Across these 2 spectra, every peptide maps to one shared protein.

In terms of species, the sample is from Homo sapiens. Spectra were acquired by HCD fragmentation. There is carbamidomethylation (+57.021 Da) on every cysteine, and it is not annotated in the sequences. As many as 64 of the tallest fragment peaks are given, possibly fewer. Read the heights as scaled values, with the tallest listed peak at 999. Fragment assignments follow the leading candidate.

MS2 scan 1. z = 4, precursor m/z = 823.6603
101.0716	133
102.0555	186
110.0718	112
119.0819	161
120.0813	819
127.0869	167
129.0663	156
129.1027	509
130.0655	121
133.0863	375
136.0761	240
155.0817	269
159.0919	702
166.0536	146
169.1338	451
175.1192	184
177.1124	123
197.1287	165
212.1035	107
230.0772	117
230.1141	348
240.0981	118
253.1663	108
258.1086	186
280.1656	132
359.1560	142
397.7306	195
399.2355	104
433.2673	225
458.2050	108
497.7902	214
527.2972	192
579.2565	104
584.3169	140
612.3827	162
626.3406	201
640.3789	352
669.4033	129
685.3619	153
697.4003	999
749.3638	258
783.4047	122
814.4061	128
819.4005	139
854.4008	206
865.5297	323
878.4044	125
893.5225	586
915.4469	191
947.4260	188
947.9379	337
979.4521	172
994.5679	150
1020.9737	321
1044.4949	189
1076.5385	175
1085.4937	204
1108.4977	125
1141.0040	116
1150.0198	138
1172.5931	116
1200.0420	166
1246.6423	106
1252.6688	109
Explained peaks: 166.0536 = y1 +M[Oxidation], 579.2565 = y4 +RQE, 749.3638 = y6 +GL, 878.4044 = y7 +E, 979.4521 = y8 +T, 1108.4977 = y9 +E, 854.4008 = y14(2+), 1020.9737 = y16(2+) +FW, 1085.4937 = y17(2+) +E, 1200.0420 = y19(2+) +TQ, 399.2355 = b3 +LRE, 527.2972 = b4 +Q, 640.3789 = b5 +L, 697.4003 = b6 +G, 397.7306 = b7(2+) +P, 893.5225 = b8 +V, 994.5679 = b9 +T, 497.7902 = b9(2+), 626.3406 = b11(2+) +QE, 359.1560 = y3-CH4SO, 685.3619 = y6-CH4SO, 814.4061 = y7-CH4SO, 1044.4949 = y9-CH4SO, 1172.5931 = y10-CH4SO, 1141.0040 = y18-NH3(2+), 253.1663 = b2-NH3, 127.0869 = b2-NH3(2+), 612.3827 = a5, 669.4033 = a6, 865.5297 = a8, 819.4005 = precursor-NH3(4+), 155.0817 = int(GP), 169.1338 = int(PV-CO), 197.1287 = int(PV), 212.1035 = int(TQ-H2O), 230.0772 = int(DN), 230.1141 = int(TQ), 240.0981 = int(EQ-H2O), 258.1086 = int(EQ), 101.0716 = Q immonium, 102.0555 = E immonium, 120.0813 = F immonium, 159.0919 = W immonium
Top candidate: LREQLGPVTQEFWDNLEKETEGLRQEM[Oxidation]
Confidence in the match: very strong
Other possibilities: none

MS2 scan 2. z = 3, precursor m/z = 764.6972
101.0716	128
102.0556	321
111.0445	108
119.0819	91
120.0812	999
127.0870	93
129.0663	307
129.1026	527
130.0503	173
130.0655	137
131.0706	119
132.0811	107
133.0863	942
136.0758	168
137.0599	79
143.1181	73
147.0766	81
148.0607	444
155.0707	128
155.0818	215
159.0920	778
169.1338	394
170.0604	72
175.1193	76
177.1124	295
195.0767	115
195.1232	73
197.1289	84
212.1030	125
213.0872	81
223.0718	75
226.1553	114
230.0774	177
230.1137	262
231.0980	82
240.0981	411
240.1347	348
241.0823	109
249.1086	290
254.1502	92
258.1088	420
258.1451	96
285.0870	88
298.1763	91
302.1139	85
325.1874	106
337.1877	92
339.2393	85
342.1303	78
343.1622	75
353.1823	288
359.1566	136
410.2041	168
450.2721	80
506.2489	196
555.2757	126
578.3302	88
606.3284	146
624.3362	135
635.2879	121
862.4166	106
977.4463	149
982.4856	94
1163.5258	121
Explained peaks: 148.0607 = y1 +E, 249.1086 = y2 +T, 506.2489 = y4 +KE, 635.2879 = y5 +E, 862.4166 = y7 +NL, 977.4463 = y8 +D, 1163.5258 = y9 +W, 258.1088 = b2 +EQ, 624.3362 = b6, 982.4856 = b9 +TQE, 130.0503 = y1-H2O, 231.0980 = y2-H2O, 240.0981 = b2-H2O, 241.0823 = b2-NH3, 353.1823 = b3-H2O, 410.2041 = b4-H2O, 606.3284 = b6-H2O, 102.0556 = a1, 230.1137 = a2, 127.0870 = int(GP-CO), 155.0818 = int(GP), 169.1338 = int(PV-CO), 197.1289 = int(PV), 230.0774 = int(DN), 240.1347 = int(EK-H2O), 254.1502 = int(GPV), 258.1451 = int(EK), 298.1763 = int(PVT), 302.1139 = int(WD), 343.1622 = int(DNL), 359.1566 = int(TQE), 555.2757 = int(PVTQE), 101.0716 = Q immonium, 120.0812 = F immonium, 159.0920 = W immonium
Top candidate: EQLGPVTQEFWDNLEKETE
Confidence in the match: very strong
Other possibilities: none

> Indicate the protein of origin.
Apolipoprotein A-I (APOA1, P02647).

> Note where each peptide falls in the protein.
LREQLGPVTQEFWDNLEKETEGLRQEM (84-110), EQLGPVTQEFWDNLEKETE (86-104).

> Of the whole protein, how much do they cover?
10% coverage, from 27 of 267 residues.